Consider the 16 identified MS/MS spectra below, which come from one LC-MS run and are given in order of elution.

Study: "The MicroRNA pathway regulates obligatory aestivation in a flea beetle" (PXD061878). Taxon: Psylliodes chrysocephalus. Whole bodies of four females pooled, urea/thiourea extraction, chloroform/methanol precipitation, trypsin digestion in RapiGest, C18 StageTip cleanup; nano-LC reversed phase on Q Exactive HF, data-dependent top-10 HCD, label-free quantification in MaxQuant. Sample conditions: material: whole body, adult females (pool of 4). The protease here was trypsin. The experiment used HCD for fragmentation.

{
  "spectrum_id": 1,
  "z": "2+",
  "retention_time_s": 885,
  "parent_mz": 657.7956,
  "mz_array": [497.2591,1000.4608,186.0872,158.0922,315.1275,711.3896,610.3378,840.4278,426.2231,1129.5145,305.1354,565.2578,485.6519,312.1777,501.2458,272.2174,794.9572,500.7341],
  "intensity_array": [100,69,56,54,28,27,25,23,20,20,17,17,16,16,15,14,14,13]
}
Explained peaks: 497.2591 = y4+ | 1000.4608 = y8+ | 186.0872 = b2+ | 158.0922 = a2+ | 315.1275 = b3+ | 711.3896 = y6+ | 610.3378 = y5+ | 840.4278 = y7+ | 426.2231 = y3+ | 1129.5145 = y9+ | 565.2578 = y9++ | 312.1777 = y2+ | 500.7341 = y8++
Best hit: NAEC[Carbamidomethyl]ETIANHR, 99%

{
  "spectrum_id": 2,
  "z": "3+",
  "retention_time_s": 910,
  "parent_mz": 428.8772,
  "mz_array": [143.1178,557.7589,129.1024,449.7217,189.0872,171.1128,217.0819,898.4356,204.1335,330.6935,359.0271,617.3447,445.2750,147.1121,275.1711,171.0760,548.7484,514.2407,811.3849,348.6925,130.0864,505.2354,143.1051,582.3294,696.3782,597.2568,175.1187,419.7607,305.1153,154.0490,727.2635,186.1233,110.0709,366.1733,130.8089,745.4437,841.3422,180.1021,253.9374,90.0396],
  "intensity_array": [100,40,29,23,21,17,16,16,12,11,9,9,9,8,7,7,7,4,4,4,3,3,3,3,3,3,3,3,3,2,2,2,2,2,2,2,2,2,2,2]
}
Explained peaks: 143.1178 = a2+ | 557.7589 = y11++ | 129.1024 = y1-H2O+ | 449.7217 = y9++ | 189.0872 = int(SE-CO) | 171.1128 = b2+ | 217.0819 = int(SE) | 898.4356 = y9+ | 204.1335 = y2+ | 445.2750 = y5+ | 147.1121 = y1+ | 275.1711 = y3+ | 548.7484 = y11-H2O++ | 514.2407 = y10++ | 348.6925 = y7++ | 130.0864 = y1-NH3+ | 505.2354 = y10-H2O++ | 582.3294 = y6+ | 696.3782 = y7+ | 186.1233 = y2-H2O+ | 110.0709 = imm H
Best hit: GISESDNHGLAGK, 99%

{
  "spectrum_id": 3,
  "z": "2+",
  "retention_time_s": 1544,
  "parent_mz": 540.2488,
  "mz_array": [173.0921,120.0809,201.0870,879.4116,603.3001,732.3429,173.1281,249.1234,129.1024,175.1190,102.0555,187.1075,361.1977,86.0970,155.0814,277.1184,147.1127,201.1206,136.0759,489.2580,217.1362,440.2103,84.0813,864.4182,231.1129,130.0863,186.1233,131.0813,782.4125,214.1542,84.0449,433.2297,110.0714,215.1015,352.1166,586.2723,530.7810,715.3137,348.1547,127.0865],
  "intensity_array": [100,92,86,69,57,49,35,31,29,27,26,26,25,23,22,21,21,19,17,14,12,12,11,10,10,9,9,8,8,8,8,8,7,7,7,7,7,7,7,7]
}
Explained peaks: 173.0921 = a2+ | 120.0809 = imm F | 201.0870 = b2+ | 879.4116 = y6+ | 603.3001 = y4+ | 732.3429 = y5+ | 249.1234 = int(EF-CO) | 175.1190 = y1+ | 102.0555 = imm E | 361.1977 = y2+ | 277.1184 = int(EF) | 489.2580 = y3+ | 440.2103 = y6++ | 84.0449 = imm E-H2O | 586.2723 = y4-NH3+ | 715.3137 = y5-NH3+ | 348.1547 = b3+
Best hit: AEFENQWR, 99%

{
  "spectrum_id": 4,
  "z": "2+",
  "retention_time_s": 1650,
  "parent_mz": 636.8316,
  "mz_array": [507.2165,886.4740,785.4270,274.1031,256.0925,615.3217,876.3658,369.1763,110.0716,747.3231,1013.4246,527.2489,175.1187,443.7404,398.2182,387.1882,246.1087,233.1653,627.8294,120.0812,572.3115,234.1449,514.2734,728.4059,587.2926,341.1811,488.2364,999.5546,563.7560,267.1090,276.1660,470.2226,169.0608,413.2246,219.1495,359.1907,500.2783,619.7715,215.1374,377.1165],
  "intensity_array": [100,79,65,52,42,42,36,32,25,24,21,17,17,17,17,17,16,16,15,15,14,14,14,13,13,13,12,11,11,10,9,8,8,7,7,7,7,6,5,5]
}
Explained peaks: 886.4740 = y8+ | 785.4270 = y7+ | 274.1031 = b3+ | 256.0925 = b3-H2O+ | 615.3217 = y5+ | 369.1763 = b4-H2O+ | 110.0716 = imm H | 527.2489 = b6-H2O+ | 175.1187 = y1+ | 443.7404 = y8++ | 387.1882 = b4+ | 246.1087 = a3+ | 627.8294 = precursor-H2O++ | 572.3115 = y11++ | 514.2734 = y4+ | 728.4059 = y6+ | 488.2364 = b5+ | 999.5546 = y9+ | 276.1660 = y2+ | 470.2226 = b5-H2O+ | 169.0608 = b2-H2O+ | 413.2246 = y3+ | 359.1907 = a4+ | 500.2783 = y9++ | 215.1374 = int(LT)
Best hit: [Acetyl]-SGSLTGITTHTR, 99%
Likely interfering peptide: FLHEC[Carbamidomethyl]PWER (2+, m/z 637.29): 398.2182 = b3+ | 587.2926 = y4+ | 747.3231 = y5+ | 876.3658 = y6+ | 1013.4246 = y7+

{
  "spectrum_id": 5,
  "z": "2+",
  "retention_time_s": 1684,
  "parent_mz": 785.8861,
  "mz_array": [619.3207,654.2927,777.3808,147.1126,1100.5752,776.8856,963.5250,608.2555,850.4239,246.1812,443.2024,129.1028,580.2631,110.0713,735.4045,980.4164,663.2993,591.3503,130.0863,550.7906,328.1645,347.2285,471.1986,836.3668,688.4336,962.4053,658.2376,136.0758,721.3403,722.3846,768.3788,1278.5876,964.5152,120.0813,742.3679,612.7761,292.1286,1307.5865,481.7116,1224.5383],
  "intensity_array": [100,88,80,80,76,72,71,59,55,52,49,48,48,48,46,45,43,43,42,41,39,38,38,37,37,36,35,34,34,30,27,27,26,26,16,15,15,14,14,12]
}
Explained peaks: 619.3207 = y11++ | 654.2927 = b12-H2O++ | 777.3808 = precursor-NH3++ | 147.1126 = y1+ | 1100.5752 = y10+ | 776.8856 = precursor-H2O++ | 608.2555 = b5+ | 850.4239 = y8+ | 246.1812 = y2+ | 443.2024 = a4+ | 129.1028 = y1-H2O+ | 580.2631 = a5+ | 110.0713 = imm H | 735.4045 = y7+ | 980.4164 = b9+ | 663.2993 = b12++ | 591.3503 = y5+ | 130.0863 = y1-NH3+ | 550.7906 = y10++ | 347.2285 = y3+ | 471.1986 = b4+ | 836.3668 = b7+ | 962.4053 = b9-H2O+ | 721.3403 = b6+ | 120.0813 = imm F | 612.7761 = b11++ | 1307.5865 = b12-H2O+ | 481.7116 = b9-H2O++ | 1224.5383 = b11+
Best hit: FADHHLDGSPFTVK, 99%

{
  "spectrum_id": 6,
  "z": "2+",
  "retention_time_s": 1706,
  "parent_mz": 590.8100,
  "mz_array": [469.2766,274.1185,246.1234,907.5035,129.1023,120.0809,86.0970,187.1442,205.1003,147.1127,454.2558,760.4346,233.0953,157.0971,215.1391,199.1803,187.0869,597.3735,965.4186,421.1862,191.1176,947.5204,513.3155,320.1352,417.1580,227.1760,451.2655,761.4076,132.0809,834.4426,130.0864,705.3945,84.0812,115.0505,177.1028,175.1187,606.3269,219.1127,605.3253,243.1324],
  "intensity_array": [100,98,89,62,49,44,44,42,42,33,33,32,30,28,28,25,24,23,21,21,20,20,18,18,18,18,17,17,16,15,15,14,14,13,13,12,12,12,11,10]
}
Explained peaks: 469.2766 = y5+ | 274.1185 = b2+ | 246.1234 = a2+ | 907.5035 = y8+ | 129.1023 = y1-H2O+ | 120.0809 = imm F | 147.1127 = y1+ | 454.2558 = y8++ | 760.4346 = y7+ | 597.3735 = y6+ | 421.1862 = b3+ | 130.0864 = y1-NH3+ | 84.0812 = imm K-NH3
Best hit: SWFYKPPGAK, 99%

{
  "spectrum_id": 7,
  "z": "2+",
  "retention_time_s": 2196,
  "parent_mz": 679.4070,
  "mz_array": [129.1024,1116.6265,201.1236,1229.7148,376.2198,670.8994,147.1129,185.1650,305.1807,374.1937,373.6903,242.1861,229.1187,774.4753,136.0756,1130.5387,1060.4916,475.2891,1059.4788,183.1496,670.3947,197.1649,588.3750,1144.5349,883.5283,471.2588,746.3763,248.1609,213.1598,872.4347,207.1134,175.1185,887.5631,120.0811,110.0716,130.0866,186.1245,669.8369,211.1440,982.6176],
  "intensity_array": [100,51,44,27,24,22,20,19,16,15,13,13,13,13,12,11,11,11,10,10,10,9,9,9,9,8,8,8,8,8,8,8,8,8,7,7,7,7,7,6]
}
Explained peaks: 129.1024 = y1-H2O+ | 1116.6265 = y12+ | 201.1236 = int(IS) | 1229.7148 = y13+ | 376.2198 = y4+ | 670.8994 = precursor-NH3++ | 147.1129 = y1+ | 185.1650 = int(VL-CO) | 305.1807 = y3+ | 242.1861 = b2+ | 229.1187 = int(DI) | 774.4753 = y8+ | 475.2891 = y5+ | 670.3947 = precursor-H2O++ | 588.3750 = y6+ | 883.5283 = b9+ | 471.2588 = b5+ | 248.1609 = y2+ | 213.1598 = int(VL) | 887.5631 = y9+ | 130.0866 = y1-NH3+
Best hit: KLGGDISVLVAGTK, 99%

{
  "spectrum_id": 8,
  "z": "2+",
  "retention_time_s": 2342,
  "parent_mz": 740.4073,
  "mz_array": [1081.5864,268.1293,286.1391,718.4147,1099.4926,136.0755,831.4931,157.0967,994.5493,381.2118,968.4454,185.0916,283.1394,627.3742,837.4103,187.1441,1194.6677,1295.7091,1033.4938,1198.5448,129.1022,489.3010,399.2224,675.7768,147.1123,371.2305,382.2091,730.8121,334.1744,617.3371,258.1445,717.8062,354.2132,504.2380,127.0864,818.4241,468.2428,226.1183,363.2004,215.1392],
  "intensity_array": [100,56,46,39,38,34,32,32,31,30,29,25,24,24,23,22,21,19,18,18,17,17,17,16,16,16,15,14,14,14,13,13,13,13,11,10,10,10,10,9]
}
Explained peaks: 1081.5864 = y9+ | 268.1293 = b3-H2O+ | 286.1391 = b3+ | 136.0755 = imm Y | 831.4931 = y7+ | 157.0967 = a2+ | 994.5493 = y8+ | 381.2118 = b4-H2O+ | 185.0916 = b2+ | 187.1441 = int(TI-CO) | 1194.6677 = y10+ | 1295.7091 = y11+ | 129.1022 = y1-H2O+ | 489.3010 = y4+ | 399.2224 = b4+ | 147.1123 = y1+ | 371.2305 = y3-NH3+ | 258.1445 = a3+ | 468.2428 = b5-H2O+ | 215.1392 = int(TI)
Best hit: SPTISYITQTQIK, 99%
Likely interfering peptide: GPQVMMGYLNNEK (2+, m/z 740.85): 283.1394 = b3+ | 382.2091 = b4+ | 504.2380 = y4+ | 837.4103 = y7+ | 968.4454 = y8+ | 1099.4926 = y9+

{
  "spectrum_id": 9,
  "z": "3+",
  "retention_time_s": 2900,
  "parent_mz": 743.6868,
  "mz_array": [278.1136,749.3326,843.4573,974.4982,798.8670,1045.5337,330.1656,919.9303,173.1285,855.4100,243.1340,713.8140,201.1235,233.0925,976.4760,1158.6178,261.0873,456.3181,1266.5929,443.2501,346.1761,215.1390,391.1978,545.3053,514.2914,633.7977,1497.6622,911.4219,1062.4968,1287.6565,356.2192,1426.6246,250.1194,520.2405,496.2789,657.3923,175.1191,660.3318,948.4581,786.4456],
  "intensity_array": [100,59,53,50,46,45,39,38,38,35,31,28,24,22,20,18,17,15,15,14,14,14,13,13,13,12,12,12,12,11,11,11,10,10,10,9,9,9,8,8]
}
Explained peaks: 278.1136 = b2+ | 749.3326 = y12++ | 798.8670 = y13++ | 919.9303 = y15++ | 855.4100 = y14++ | 243.1340 = int(IE) | 713.8140 = y11++ | 976.4760 = y16++ | 261.0873 = b2-NH3+ | 1266.5929 = y10+ | 215.1390 = int(IE-CO) | 391.1978 = b3+ | 545.3053 = y4+ | 633.7977 = y10++ | 1497.6622 = y12+ | 911.4219 = y15-NH3++ | 1062.4968 = y8+ | 356.2192 = int(IEL) | 1426.6246 = y11+ | 250.1194 = a2+ | 520.2405 = b4+ | 175.1191 = y1+ | 660.3318 = y5+ | 948.4581 = y7+
Best hit: YNIELVAC[Carbamidomethyl]GFNC[Carbamidomethyl]KDEQLR, 99%

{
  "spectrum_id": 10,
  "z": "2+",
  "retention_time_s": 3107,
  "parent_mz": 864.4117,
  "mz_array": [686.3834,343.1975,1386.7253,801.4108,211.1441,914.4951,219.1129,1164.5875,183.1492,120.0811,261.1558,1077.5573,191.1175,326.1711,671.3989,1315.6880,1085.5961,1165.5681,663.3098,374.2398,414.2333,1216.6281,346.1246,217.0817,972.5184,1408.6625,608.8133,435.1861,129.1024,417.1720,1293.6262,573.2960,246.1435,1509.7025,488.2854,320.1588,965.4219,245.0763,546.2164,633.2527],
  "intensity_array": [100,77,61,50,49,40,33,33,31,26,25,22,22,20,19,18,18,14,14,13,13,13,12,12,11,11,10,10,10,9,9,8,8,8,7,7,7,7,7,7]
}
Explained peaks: 686.3834 = y7+ | 801.4108 = y8+ | 914.4951 = y9+ | 219.1129 = b2+ | 1164.5875 = y11+ | 120.0811 = imm F | 261.1558 = y3+ | 1077.5573 = y10+ | 191.1175 = a2+ | 326.1711 = int(LDP) | 374.2398 = y4+ | 346.1246 = int(TDE) | 217.0817 = int(TD) | 1408.6625 = y13+ | 435.1861 = b4+ | 129.1024 = y1-H2O+ | 1293.6262 = y12+ | 1509.7025 = y14+ | 488.2854 = y5+ | 320.1588 = b3+ | 245.0763 = int(DE) | 546.2164 = b5-H2O+ | 633.2527 = b6-H2O+
Best hit: FATDESYLDPTNLGGK, 99%

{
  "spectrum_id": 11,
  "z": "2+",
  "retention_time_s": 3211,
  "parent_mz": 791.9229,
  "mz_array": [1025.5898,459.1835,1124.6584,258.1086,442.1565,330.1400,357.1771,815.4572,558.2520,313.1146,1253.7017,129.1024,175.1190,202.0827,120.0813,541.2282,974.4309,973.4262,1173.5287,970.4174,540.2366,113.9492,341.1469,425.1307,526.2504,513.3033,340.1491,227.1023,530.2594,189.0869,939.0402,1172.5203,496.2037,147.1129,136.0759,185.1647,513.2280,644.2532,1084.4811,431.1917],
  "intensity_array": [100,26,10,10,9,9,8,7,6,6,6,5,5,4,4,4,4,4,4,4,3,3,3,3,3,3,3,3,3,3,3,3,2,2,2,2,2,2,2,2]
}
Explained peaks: 1025.5898 = y9+ | 459.1835 = b4+ | 1124.6584 = y10+ | 258.1086 = int(QE) | 442.1565 = b4-NH3+ | 330.1400 = b3+ | 357.1771 = int(QEV) | 815.4572 = y7+ | 558.2520 = b5+ | 313.1146 = b3-NH3+ | 1253.7017 = y11+ | 175.1190 = y1+ | 202.0827 = b2+ | 541.2282 = b5-NH3+ | 540.2366 = b5-H2O+ | 513.3033 = y9++ | 530.2594 = a5+ | 431.1917 = a4+
Best hit: SNQEVPLGGWQVIR, 90%

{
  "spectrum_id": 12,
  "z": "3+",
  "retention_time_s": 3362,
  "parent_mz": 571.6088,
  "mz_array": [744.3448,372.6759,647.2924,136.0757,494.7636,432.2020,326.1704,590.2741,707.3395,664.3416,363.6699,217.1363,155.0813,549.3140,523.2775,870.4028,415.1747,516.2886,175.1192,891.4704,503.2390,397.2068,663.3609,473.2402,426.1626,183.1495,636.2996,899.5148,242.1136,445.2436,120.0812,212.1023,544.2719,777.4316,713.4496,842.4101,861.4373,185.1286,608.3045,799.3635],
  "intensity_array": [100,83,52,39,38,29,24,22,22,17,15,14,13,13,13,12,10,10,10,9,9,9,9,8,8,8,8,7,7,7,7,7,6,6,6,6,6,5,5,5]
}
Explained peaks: 744.3448 = y7+ | 372.6759 = y7++ | 647.2924 = y6+ | 136.0757 = imm Y | 432.2020 = y3+ | 326.1704 = int(PID) | 590.2741 = y5+ | 707.3395 = b6+ | 363.6699 = y7-H2O++ | 155.0813 = int(PG) | 870.4028 = b7+ | 415.1747 = y3-NH3+ | 175.1192 = y1+ | 503.2390 = y4+ | 397.2068 = b4+ | 473.2402 = int(PIDF) | 426.1626 = int(DFY) | 636.2996 = int(PIDFY) | 242.1136 = int(PGS) | 120.0812 = imm F | 544.2719 = b5+ | 842.4101 = a7+ | 799.3635 = int(PIDFYY)
Best hit: APIDFYYVPGSAPC[Carbamidomethyl]R, 99%

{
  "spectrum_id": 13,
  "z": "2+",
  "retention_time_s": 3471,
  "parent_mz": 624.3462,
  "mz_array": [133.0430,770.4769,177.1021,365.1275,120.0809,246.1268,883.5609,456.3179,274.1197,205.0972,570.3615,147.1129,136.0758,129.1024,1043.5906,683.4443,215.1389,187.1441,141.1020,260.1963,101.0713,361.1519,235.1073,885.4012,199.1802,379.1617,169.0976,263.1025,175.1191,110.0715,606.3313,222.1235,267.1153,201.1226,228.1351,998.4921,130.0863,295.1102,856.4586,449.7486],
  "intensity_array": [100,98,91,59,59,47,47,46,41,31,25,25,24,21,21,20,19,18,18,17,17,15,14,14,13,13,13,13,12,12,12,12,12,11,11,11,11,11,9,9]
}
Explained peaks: 133.0430 = imm C(cam) | 770.4769 = y7+ | 177.1021 = a2+ | 365.1275 = b3+ | 120.0809 = imm F | 246.1268 = int(C[Carbamidomethyl]L-CO) | 883.5609 = y8+ | 456.3179 = y4+ | 274.1197 = int(C[Carbamidomethyl]L) | 205.0972 = b2+ | 570.3615 = y5+ | 147.1129 = y1+ | 129.1024 = y1-H2O+ | 1043.5906 = y9+ | 683.4443 = y6+ | 260.1963 = y2+ | 361.1519 = int(C[Carbamidomethyl]LS) | 201.1226 = int(LS) | 228.1351 = int(IN) | 130.0863 = y1-NH3+
Best hit: GFC[Carbamidomethyl]LSINPVLK, 99%

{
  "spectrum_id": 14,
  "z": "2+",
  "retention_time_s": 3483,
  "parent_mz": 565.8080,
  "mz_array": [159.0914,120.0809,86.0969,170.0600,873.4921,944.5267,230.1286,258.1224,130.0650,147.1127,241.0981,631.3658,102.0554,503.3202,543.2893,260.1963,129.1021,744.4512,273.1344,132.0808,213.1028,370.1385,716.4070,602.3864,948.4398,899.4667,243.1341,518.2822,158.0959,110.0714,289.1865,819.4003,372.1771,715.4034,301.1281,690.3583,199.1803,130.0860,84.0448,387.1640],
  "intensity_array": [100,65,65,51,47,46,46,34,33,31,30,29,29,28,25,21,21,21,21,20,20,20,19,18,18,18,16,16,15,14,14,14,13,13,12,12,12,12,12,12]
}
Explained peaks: 159.0914 = imm W | 86.0969 = imm L/I | 873.4921 = y7+ | 944.5267 = y8+ | 230.1286 = a2+ | 258.1224 = b2+ | 147.1127 = y1+ | 631.3658 = y5+ | 102.0554 = imm E | 260.1963 = y2+ | 129.1021 = y1-H2O+ | 744.4512 = y6+ | 243.1341 = int(EL) | 518.2822 = y4+ | 372.1771 = int(LEE) | 130.0860 = y1-NH3+ | 84.0448 = imm E-H2O | 387.1640 = b3+
Best hit: WAELLEEIK, 99%

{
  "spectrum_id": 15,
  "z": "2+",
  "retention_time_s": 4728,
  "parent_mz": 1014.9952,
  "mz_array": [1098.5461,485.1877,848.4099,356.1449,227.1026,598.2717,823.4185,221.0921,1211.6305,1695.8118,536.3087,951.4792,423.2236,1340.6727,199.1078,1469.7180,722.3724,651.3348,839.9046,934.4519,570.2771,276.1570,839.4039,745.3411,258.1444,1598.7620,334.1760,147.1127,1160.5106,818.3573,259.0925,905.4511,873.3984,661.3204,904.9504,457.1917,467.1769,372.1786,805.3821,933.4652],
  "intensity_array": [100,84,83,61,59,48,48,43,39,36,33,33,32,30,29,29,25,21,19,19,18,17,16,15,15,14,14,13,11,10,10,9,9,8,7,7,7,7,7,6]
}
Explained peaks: 1098.5461 = y9+ | 485.1877 = int(PEEE) | 848.4099 = y14++ | 356.1449 = int(PEE) | 227.1026 = int(PE) | 598.2717 = int(PEEEI) | 823.4185 = y7+ | 221.0921 = b2+ | 1211.6305 = y10+ | 1695.8118 = y14+ | 536.3087 = y4+ | 951.4792 = y8+ | 423.2236 = y3+ | 1340.6727 = y11+ | 199.1078 = int(PE-CO) | 1469.7180 = y12+ | 722.3724 = y6+ | 651.3348 = y5+ | 839.9046 = y14-H2O++ isotope | 934.4519 = y8-NH3+ | 276.1570 = y2+ | 839.4039 = y14-H2O++ | 745.3411 = int(PEEEIF) | 258.1444 = y2-H2O+ | 1598.7620 = y13+ | 334.1760 = b3+ | 147.1127 = y1+ | 818.3573 = b7+ | 259.0925 = int(EE) | 905.4511 = y15++ isotope | 904.9504 = y15++ | 372.1786 = int(EEI) | 933.4652 = y16++
Best hit: YGLPEEEIFQTADLFEK, 99%

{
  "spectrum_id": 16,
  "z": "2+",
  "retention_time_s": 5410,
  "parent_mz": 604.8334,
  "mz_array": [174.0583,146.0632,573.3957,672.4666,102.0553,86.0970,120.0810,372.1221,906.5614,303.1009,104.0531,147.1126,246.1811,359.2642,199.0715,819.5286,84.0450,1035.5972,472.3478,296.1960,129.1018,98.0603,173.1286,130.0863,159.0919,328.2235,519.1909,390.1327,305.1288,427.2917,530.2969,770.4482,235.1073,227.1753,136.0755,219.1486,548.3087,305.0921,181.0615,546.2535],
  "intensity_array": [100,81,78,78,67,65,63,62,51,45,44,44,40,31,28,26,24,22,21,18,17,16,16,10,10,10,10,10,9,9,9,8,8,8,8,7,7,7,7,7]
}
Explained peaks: 174.0583 = b1+ | 146.0632 = a1+ | 573.3957 = y5+ | 672.4666 = y6+ | 102.0553 = imm E | 86.0970 = imm L/I | 120.0810 = imm F | 372.1221 = b3-H2O+ | 906.5614 = y8+ | 303.1009 = b2+ | 104.0531 = imm M | 147.1126 = y1+ | 246.1811 = y2+ | 359.2642 = y3+ | 819.5286 = y7+ | 84.0450 = imm E-H2O | 1035.5972 = y9+ | 472.3478 = y4+ | 129.1018 = y1-H2O+ | 130.0863 = y1-NH3+ | 328.2235 = y6-NH3++ | 519.1909 = b4-H2O+ | 390.1327 = b3+ | 427.2917 = int(VTLI) | 235.1073 = int(SF) | 227.1753 = int(LI)
Best hit: [Acetyl]-MESFVTLIVK, 99%